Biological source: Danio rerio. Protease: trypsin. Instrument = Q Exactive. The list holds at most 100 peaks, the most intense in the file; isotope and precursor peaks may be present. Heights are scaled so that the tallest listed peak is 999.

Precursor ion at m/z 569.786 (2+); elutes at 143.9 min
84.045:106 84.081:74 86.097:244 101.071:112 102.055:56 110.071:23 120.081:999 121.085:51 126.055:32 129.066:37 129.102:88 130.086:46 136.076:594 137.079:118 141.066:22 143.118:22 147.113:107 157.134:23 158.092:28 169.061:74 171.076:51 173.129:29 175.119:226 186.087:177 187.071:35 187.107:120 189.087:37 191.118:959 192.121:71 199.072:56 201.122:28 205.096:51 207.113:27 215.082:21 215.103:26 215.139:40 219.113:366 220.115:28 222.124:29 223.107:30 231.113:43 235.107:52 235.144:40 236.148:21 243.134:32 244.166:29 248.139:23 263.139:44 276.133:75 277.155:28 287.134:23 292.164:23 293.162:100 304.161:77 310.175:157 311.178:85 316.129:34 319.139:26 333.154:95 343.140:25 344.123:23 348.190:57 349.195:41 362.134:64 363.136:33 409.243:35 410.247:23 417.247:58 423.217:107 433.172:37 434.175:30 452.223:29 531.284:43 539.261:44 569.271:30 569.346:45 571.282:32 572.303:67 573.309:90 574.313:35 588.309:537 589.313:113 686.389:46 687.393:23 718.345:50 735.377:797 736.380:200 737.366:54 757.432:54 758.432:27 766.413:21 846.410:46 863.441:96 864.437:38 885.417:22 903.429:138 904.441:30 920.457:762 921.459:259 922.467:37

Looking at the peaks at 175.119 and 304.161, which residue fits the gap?
Gap of 129.042 observed, consistent with residue mass 129.043 for glutamate (E).

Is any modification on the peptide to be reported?
The answer is no.

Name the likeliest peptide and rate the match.
AFGQFGNLER
How sure: confident

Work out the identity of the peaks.
  175.119 y_1 +R
  304.161 y_2 +E
  417.247 y_3 +L
  531.284 y_4 +N
  588.309 y_5 +G
  735.377 y_6 +F
  863.441 y_7 +Q
  920.457 y_8 +G
  219.113 b_2 +AF
  276.133 b_3 +G
  158.092 y_1-NH3
  287.134 y_2-NH3
  718.345 y_6-NH3
  846.410 y_7-NH3
  423.217 y_7-H2O 2+
  903.429 y_8-NH3
  452.223 y_8-NH3 2+
  191.118 a_2
  248.139 a_3
  186.087 internal GQ
  205.096 internal FG
  215.139 internal LE-CO
  243.134 internal LE
  319.139 internal FGN
  333.154 internal FGQ
  84.045 E-H2O immonium
  86.097 L/I immonium
  101.071 Q immonium
  102.055 E immonium
  120.081 F immonium
  121.085 F immonium M+1
  192.121 a_2 M+1
  220.115 b_2 M+1
  589.313 y_5 M+1
  736.380 y_6 M+1
  864.437 y_7 M+1
  904.441 y_8-NH3 M+1
  921.459 y_8 M+1
  922.467 y_8 M+2

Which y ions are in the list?
y1, y2, y3, y4, y5, y6, y7 and y8.